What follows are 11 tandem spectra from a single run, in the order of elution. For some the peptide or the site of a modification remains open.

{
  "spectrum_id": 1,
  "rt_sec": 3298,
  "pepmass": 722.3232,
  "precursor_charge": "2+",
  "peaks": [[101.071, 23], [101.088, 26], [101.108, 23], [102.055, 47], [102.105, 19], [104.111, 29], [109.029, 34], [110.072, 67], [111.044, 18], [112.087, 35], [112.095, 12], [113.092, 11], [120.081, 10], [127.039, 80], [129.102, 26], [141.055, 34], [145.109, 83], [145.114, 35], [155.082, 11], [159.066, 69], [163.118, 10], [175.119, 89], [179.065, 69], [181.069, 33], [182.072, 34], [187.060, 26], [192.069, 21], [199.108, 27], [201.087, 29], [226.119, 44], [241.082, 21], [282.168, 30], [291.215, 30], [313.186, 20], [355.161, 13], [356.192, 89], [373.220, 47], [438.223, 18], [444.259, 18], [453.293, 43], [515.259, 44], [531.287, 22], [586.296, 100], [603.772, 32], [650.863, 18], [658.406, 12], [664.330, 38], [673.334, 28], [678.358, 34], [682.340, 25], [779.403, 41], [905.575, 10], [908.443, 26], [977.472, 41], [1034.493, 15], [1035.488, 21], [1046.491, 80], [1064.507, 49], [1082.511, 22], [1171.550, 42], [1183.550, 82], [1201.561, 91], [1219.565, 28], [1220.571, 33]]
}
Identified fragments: immonium E = 102.055, immonium H = 110.072, immonium R-NH3 = 112.087, immonium F = 120.081, intact tag = 145.109, y1 = 175.119, b1 = 282.168, y3-NH3 = 356.192, y3 = 373.220, b3-H3PO4 = 438.223, y4 = 444.259, y5 = 531.287, precursor-H3PO4 2+ = 673.334, y6 = 678.358, y7 = 779.403, y8 = 908.443, y9-H3PO4 = 977.472, y10-H3PO4 = 1064.507, b10-H3PO4 = 1171.550
Candidates, best first:
#1 [iTRAQ4plex]-HSS[Phospho]ETFSAPTR (very likely, 95%)
Matched intensity: 35%
Stretches of unproven order: S2-S3, P9-T10

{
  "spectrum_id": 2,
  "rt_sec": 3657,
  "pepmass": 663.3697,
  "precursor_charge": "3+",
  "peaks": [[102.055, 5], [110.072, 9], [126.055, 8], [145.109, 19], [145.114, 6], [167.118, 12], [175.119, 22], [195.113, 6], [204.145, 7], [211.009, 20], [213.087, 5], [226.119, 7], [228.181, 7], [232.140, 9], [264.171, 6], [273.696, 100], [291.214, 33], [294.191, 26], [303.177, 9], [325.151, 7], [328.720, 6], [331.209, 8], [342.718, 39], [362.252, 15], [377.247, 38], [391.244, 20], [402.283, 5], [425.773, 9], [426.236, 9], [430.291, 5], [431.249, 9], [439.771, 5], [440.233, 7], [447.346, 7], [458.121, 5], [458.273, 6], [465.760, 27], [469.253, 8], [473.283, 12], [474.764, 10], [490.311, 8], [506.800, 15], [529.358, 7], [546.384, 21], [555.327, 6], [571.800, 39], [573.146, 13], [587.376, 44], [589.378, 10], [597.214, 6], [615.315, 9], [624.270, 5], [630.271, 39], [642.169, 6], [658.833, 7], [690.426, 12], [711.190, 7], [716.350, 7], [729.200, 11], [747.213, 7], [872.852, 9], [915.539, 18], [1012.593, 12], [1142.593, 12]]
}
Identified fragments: intact tag = 145.109, a1 = 204.145, b1 = 232.140, y1 = 291.214, b3-H3PO4 2+ = 294.191, b4-H3PO4 2+ = 342.718, y2 = 362.252, b5-H3PO4 2+ = 391.244, internal-PQTV = 426.236, b6-H3PO4 2+ = 439.771, b5 2+ = 440.233, y7 2+ = 458.273, y3-NH3 = 473.283, y3 = 490.311, y8 2+ = 506.800, y9 2+ = 555.327, b3-H3PO4 = 587.376, y4 = 589.378, y5 = 690.426, y7 = 915.539, y8 = 1012.593
Candidates, best first:
#1 [iTRAQ4plex]-SK[iTRAQ4plex]T[Phospho]PPPPPQTVQAK[iTRAQ4plex] (near certain, 98%)
Matched intensity: 37%
Stretches of unproven order: K2-P5, P8-Q9

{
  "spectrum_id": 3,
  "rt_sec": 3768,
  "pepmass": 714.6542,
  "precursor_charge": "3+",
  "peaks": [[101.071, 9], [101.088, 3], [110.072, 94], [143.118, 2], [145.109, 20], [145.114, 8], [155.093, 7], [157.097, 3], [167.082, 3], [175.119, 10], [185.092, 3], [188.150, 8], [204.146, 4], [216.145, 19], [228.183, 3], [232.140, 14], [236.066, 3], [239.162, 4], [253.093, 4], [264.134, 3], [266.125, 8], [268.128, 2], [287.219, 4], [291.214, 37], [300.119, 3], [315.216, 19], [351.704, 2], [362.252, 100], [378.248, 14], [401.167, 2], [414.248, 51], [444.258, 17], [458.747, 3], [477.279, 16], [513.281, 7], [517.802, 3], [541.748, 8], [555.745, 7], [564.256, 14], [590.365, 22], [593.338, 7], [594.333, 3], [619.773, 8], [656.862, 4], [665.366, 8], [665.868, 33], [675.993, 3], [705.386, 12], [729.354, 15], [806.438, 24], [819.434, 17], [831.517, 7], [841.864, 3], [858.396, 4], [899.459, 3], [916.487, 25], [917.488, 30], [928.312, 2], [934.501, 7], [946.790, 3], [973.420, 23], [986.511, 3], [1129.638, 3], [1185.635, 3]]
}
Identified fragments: immonium Q = 101.071, immonium H = 110.072, intact tag = 145.109, a1 = 188.150, b1 = 216.145, internal-DH = 253.093, internal-HQ = 266.125, a2 = 287.219, y1 = 291.214, b2 = 315.216, y2 = 362.252, b3 = 444.258, y7-H2O 2+ = 458.747, y3 = 477.279, b4-H3PO4 = 513.281, b9-H3PO4 2+ = 555.745, y4 = 590.365, b10-H3PO4 2+ = 619.773, y5 = 705.386, b6-H3PO4 = 729.354, y6 = 806.438, b14-H3PO4 2+ = 841.864, b7-H3PO4 = 858.396, y7-H2O = 916.487, y7-H2O 13C = 917.488, y7 = 934.501, b8-H3PO4 = 973.420
Candidates, best first:
#1 [iTRAQ4plex]-AVES[Phospho]TDEDHQTDLDAK[iTRAQ4plex] (likely, 80%)
#2 [iTRAQ4plex]-AVEST[Phospho]DEDHQTDLDAK[iTRAQ4plex] (long shot, 20%)

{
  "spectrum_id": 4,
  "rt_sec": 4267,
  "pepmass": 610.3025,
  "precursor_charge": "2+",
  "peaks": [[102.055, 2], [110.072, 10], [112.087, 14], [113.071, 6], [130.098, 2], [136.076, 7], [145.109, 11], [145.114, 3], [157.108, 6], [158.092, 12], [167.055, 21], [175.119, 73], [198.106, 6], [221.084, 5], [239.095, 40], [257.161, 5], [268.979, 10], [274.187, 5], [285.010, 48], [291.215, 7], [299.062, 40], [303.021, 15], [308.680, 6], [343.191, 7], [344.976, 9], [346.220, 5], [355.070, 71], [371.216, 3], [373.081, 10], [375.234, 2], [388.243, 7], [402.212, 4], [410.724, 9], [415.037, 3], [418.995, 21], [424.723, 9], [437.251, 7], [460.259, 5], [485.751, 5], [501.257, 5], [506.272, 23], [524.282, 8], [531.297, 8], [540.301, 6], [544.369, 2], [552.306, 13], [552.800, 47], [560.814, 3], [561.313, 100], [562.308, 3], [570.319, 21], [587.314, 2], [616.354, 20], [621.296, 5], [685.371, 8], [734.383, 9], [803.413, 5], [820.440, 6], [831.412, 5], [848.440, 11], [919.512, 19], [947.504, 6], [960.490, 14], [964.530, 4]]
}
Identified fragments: immonium R-NH3 = 112.087, immonium Y = 136.076, intact tag = 145.109, y1-H2O = 157.108, y1-NH3 = 158.092, y1 = 175.119, y2-NH3 = 257.161, y2 = 274.187, b4 2+ = 308.680, b5-H3PO4 2+ = 343.191, b2-NH3 = 371.216, b2 = 388.243, b6-H3PO4 2+ = 424.723, y3 = 437.251, y4-H3PO4 = 506.272, precursor-H3PO4 2+ = 561.313, b4 = 616.354, y5-H3PO4 = 621.296, b5-H3PO4 = 685.371, y6-H3PO4 = 734.383, b6-H3PO4 = 848.440, b7-H3PO4 = 947.504
Candidates, best first:
#1 [iTRAQ4plex]-SRLDS[Phospho]YVR (near certain, 99%)
Matched intensity: 40%
Stretches of unproven order: S1-R2, L3-D4

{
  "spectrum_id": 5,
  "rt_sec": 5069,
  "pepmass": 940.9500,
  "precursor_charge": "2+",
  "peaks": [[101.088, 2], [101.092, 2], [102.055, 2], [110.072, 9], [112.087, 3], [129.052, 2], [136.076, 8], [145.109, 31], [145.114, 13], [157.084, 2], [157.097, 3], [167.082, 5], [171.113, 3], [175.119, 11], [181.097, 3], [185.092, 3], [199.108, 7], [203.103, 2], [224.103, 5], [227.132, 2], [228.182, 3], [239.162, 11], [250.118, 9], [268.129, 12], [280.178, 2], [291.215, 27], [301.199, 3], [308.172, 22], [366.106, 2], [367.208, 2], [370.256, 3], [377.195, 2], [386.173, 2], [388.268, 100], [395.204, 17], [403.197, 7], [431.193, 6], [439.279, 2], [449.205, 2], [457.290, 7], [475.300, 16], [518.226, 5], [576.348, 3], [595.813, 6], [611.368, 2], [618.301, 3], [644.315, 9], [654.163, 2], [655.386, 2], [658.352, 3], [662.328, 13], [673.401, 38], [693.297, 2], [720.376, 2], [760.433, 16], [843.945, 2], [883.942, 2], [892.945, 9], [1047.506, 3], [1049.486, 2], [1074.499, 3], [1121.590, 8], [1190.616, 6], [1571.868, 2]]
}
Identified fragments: immonium Y = 136.076, intact tag = 145.109, internal-SP-CO = 157.097, internal-SP-H2O = 167.082, internal-PT-CO = 171.113, internal-PT-H2O = 181.097, internal-SP = 185.092, internal-PT = 199.108, a1 = 280.178, y1 = 291.215, b1 = 308.172, internal-PTS[Phospho] = 366.106, a2 = 367.208, y2-H2O = 370.256, b2-H2O = 377.195, y2 = 388.268, b2 = 395.204, internal-PTYS = 449.205, y3-H2O = 457.290, y3 = 475.300, y4 = 576.348, y10-H3PO4 2+ = 595.813, y5-H2O = 655.386, b5-H3PO4 = 662.328, y5 = 673.401, y6 = 760.433, y9 = 1121.590, y10-H3PO4 = 1190.616
Candidates, best first:
#1 [iTRAQ4plex]-YSPTS[Phospho]PTYSPTSPK[iTRAQ4plex] (near certain, 98%)
Matched intensity: 69%
Stretches of unproven order: P3-S5, P6-Y8

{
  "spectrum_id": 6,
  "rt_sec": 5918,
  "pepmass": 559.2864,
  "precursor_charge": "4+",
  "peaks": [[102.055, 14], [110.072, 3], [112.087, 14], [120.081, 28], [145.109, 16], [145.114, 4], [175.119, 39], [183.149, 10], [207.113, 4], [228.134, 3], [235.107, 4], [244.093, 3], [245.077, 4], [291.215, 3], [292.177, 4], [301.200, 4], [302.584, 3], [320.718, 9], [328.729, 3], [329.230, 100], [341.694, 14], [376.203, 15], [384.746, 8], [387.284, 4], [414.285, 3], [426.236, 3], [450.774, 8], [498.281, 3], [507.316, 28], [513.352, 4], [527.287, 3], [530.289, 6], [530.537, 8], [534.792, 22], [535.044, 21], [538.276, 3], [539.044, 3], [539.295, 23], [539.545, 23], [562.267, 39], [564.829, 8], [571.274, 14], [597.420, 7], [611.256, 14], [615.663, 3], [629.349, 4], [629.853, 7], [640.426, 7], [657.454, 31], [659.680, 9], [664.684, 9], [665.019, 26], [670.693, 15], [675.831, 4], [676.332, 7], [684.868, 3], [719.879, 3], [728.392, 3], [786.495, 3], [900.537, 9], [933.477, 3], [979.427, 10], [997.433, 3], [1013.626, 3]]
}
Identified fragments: immonium E = 102.055, immonium R-NH3 = 112.087, immonium F = 120.081, intact tag = 145.109, y1 = 175.119, internal-SF-CO = 207.113, internal-LN = 228.134, internal-SF = 235.107, internal-NE = 244.093, internal-ED = 245.077, b1 = 292.177, y4-NH3 2+ = 320.718, y4 2+ = 329.230, b4 2+ = 341.694, b5-H3PO4 2+ = 376.203, y5-H2O 2+ = 384.746, y6 2+ = 450.774, a3 = 498.281, y7 2+ = 507.316, precursor-H3PO4 4+ = 534.792, precursor-H3PO4 4+ 13C = 535.044, b8-H3PO4 2+ = 562.267, y8 2+ = 564.829, b8 2+ = 611.256, y9 2+ = 629.349, y4-NH3 = 640.426, y4 = 657.454, b10-H3PO4 2+ = 675.831, y10-NH3 2+ = 684.868, y5 = 786.495, y6 = 900.537, y7 = 1013.626
Candidates, best first:
#1 [iTRAQ4plex]-FSFRS[Phospho]QEDLNEPIK[iTRAQ4plex]R (very likely, 95%)
#2 [iTRAQ4plex]-FS[Phospho]FRSQEDLNEPIK[iTRAQ4plex]R (long shot, 5%)
Matched intensity: 67%
Stretches of unproven order: S2-R4, S5-Q6, P12-K14

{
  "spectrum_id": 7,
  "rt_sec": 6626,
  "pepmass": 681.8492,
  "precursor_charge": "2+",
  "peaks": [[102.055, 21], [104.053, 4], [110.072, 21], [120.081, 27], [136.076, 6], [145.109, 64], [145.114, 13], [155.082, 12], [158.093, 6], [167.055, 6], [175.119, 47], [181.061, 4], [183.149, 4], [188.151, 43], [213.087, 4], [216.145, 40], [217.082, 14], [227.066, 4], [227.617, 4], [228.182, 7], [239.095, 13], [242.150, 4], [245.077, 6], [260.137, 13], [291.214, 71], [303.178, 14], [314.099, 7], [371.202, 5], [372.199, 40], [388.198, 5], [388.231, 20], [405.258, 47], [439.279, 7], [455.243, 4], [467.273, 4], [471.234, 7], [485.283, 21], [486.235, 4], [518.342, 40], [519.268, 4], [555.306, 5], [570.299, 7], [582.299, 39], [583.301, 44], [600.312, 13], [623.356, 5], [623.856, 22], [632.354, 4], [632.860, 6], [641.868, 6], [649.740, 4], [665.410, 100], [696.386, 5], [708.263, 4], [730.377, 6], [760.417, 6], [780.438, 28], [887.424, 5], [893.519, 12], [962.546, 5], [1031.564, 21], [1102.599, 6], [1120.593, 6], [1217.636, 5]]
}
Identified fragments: immonium F = 120.081, intact tag = 145.109, a1 = 188.151, b1 = 216.145, y1 = 291.214, b2 = 303.178, b4-H3PO4 = 485.283, b5-H3PO4 = 600.312, precursor-H3PO4 2+ = 632.860, y5 = 665.410, y6 = 780.438, y8-H3PO4 = 962.546
Candidates, best first:
#1 [iTRAQ4plex]-ASLS[Phospho]DIGFGK[iTRAQ4plex] (likely, 80%)
#2 [iTRAQ4plex]-ASS[Phospho]LDIGFGK[iTRAQ4plex] (long shot, 10%)
#3 [iTRAQ4plex]-ASLS[Phospho]DIFGGK[iTRAQ4plex] (long shot, 5%)

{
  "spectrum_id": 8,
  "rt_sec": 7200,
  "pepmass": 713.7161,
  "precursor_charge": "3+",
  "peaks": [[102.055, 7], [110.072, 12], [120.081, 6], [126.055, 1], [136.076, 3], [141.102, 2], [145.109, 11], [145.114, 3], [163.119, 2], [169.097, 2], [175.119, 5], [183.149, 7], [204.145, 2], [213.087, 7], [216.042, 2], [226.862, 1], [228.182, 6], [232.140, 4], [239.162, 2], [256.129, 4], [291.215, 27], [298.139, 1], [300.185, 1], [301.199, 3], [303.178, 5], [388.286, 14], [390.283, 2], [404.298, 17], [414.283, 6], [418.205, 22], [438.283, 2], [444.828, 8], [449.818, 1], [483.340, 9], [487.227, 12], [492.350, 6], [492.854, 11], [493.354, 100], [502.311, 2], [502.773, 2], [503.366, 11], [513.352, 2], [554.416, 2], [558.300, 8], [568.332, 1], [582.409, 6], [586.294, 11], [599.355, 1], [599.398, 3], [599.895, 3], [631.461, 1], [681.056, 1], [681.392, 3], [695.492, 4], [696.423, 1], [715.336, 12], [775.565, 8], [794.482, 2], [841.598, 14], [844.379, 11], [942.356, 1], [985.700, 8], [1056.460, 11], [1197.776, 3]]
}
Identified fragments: immonium E = 102.055, intact tag = 145.109, a1 = 204.145, internal-PD = 213.087, b1 = 232.140, y1 = 291.215, b2 = 303.178, y4 2+ = 388.286, y2 = 404.298, b3 = 418.205, y5 2+ = 444.828, internal-PLK[iTRAQ4plex] = 483.340, b4-H3PO4 = 487.227, y6 2+ = 493.354, y3 = 503.366, internal-PLK[iTRAQ4plex]V = 582.409, b5-H3PO4 = 586.294, y8 2+ = 599.398, y8 2+ 13C = 599.895, precursor-H3PO4 3+ = 681.056, internal-PLK[iTRAQ4plex]VI = 695.492, b6-H3PO4 = 715.336, y4 = 775.565, b7-H3PO4 = 844.379, b7 = 942.356, y6 = 985.700, b9-H3PO4 = 1056.460, y8 = 1197.776
Candidates, best first:
#1 [iTRAQ4plex]-SADS[Phospho]VEEPDPLK[iTRAQ4plex]VIK[iTRAQ4plex] (near certain, 99%)
Matched intensity: 73%
Stretches of unproven order: S4-E7, P8-D9

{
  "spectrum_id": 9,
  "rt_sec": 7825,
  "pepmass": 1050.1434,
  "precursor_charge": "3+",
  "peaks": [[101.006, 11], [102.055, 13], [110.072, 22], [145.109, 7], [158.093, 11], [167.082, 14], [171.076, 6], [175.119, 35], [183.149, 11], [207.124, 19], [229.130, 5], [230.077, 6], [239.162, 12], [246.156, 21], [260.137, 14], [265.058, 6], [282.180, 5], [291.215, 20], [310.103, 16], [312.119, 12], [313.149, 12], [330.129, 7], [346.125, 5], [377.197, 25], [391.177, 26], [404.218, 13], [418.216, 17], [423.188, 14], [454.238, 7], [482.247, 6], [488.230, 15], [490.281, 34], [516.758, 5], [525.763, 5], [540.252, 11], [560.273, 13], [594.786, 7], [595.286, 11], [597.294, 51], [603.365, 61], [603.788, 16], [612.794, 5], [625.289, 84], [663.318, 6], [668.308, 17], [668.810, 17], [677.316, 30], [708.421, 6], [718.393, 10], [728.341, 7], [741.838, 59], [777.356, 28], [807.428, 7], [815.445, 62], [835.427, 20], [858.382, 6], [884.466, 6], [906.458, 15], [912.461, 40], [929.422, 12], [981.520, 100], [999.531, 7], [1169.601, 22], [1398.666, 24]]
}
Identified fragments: immonium E = 102.055, immonium H = 110.072, intact tag = 145.109, y1-NH3 = 158.093, y1 = 175.119, y2-NH3 = 229.130, internal-GGD = 230.077, y2 = 246.156, b1 = 260.137, internal-PS[Phospho] = 265.058, internal-PLA = 282.180, internal-EEA-H2O = 312.119, b4 2+ = 313.149, internal-EEA = 330.129, internal-SEE = 346.125, y3 = 377.197, b2 = 391.177, b6 2+ = 418.216, b8 2+ = 482.247, b3 = 488.230, y4 = 490.281, b9-H2O 2+ = 516.758, b9 2+ = 525.763, y9 2+ = 540.252, b10-H2O 2+ = 560.273, a4 = 597.294, y5 = 603.365, b11-H2O 2+ = 603.788, b11 2+ = 612.794, b4 = 625.289, b12-H2O 2+ = 668.308, b12-H2O 2+ 13C = 668.810, b12 2+ = 677.316, y6 = 718.393, b13 2+ = 741.838, b14 2+ = 777.356, a6 = 807.428, y7 = 815.445, b6 = 835.427, y8-H3PO4 = 884.466, b7 = 906.458, y9-H3PO4 = 981.520, y11-H3PO4 = 1169.601, y14-H3PO4 = 1398.666
Candidates, best first:
#1 [iTRAQ4plex]-DMPHPLAGSSSEEAVGGDSTPS[Phospho]PDLLMAR (very likely, 95%)
Matched intensity: 80%
Stretches of unproven order: P5-L6, V15-T20, P21-S22

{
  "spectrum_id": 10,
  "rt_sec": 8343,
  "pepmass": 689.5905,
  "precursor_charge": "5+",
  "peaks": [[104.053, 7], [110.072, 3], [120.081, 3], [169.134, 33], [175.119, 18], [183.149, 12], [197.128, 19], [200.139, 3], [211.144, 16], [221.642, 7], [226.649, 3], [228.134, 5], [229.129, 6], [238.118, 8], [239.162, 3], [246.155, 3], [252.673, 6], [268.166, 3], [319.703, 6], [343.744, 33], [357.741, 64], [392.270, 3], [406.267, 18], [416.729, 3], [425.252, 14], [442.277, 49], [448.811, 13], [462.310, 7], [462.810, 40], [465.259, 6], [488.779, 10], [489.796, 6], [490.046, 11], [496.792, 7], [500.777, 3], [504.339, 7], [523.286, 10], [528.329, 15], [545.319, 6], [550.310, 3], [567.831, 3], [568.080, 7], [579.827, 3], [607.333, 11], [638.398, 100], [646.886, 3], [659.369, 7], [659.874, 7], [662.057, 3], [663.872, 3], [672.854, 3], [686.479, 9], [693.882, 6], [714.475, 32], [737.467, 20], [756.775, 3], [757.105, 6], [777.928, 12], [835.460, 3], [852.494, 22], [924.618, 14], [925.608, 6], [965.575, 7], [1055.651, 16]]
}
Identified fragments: immonium M = 104.053, immonium H = 110.072, internal-VP-CO = 169.134, y1 = 175.119, internal-PI-CO = 183.149, internal-VP = 197.128, internal-NL-CO = 200.139, internal-PI = 211.144, y4 2+ = 221.642, internal-NL = 228.134, y2-NH3 = 229.129, y2 = 246.155, b2 2+ = 252.673, internal-PVA = 268.166, y6 2+ = 319.703, b4 2+ = 357.741, b5 2+ = 406.267, y4-NH3 = 425.252, y4 = 442.277, b6 2+ = 462.810, b2 = 504.339, b7 2+ = 528.329, y6 = 638.398, b10-H3PO4 2+ = 646.886, a4 = 686.479, b4 = 714.475, y7 = 737.467, y8-NH3 = 835.460, y8 = 852.494, b6 = 924.618, y9 = 965.575, b7 = 1055.651
Candidates, best first:
#1 [iTRAQ4plex]-SK[iTRAQ4plex]PIPIMPAS[Phospho]PQK[iTRAQ4plex]GHAVNLLDVPVPVAR (very likely, 90%)
Matched intensity: 73%
Stretches of unproven order: S1-K2, P3-I4, P8-L19, P23-V24, P25-V26

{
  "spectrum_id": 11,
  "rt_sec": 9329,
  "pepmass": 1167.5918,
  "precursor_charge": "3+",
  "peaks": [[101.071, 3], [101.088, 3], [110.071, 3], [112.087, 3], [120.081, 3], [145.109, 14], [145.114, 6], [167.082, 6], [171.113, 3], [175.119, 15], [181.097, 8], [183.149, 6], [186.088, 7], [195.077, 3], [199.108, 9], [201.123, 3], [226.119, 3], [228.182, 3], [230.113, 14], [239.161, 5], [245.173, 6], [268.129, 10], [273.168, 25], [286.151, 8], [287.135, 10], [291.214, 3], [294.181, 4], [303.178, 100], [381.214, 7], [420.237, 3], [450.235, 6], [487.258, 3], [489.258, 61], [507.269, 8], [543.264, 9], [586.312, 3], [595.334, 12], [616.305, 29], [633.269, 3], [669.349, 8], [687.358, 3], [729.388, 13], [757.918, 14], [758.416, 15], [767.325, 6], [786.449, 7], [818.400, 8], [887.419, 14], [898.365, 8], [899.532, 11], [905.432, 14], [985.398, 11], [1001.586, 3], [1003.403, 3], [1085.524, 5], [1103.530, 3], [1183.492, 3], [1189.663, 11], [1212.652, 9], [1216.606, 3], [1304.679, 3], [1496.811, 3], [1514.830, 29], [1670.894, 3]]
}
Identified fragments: immonium Q = 101.071, immonium R-NH3 = 112.087, immonium F = 120.081, intact tag = 145.109, internal-PT-CO = 171.113, y1 = 175.119, internal-PT-H2O = 181.097, internal-QG = 186.088, internal-PT = 199.108, internal-LS = 201.123, internal-TQ = 230.113, a1 = 245.173, b1 = 273.168, y2-NH3 = 286.151, internal-TQG = 287.135, y2 = 303.178, b2 = 420.237, b3-H3PO4 = 489.258, b4-H3PO4 = 586.312, y9 2+ = 595.334, y5 = 616.305, b5-H3PO4 = 687.358, y6 = 729.388, y12 2+ = 757.918, y12 2+ 13C = 758.416, b5-H2O = 767.325, internal-PLDTSK[iTRAQ4plex] = 786.449, b6-H3PO4 = 818.400, b6-H2O = 898.365, b7-H3PO4 = 905.432, b7-H2O = 985.398, y7 = 1001.586, b7 = 1003.403, b9-H3PO4 = 1103.530, b9-H2O = 1183.492, y9 = 1189.663, b10-H3PO4 = 1216.606, y12-H2O = 1496.811, y12 = 1514.830
Candidates, best first:
#1 [iTRAQ4plex]-QFS[Phospho]PTMSPTLSSITQGVPLDTSK[iTRAQ4plex]LPTDQR (near certain, 98%)
Matched intensity: 78%
Stretches of unproven order: S3-S7, P8-V17, P18-D20, T21-S22, P25-D27

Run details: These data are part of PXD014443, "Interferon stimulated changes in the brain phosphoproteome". Organism of origin: Mus musculus. Protease for the digest: trypsin. These spectra were measured on Q Exactive.